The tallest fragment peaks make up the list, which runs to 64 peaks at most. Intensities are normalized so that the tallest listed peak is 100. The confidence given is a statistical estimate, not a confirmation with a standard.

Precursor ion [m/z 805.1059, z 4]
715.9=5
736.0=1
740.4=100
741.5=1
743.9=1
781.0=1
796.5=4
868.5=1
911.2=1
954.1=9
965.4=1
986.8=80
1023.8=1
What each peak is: nothing assigned
Hits: not identified
Observed mass: 3216.394 Da

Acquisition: Sample source (organism): Arabidopsis thaliana. Experimental condition: material: recombinant phototropin2 protein; genotype: wild type Phot2. Protein cleavage by trypsin. MS instrument: LTQ Orbitrap | fragmentation: CID. MS2 resolution: low (0.5 m/z tolerance).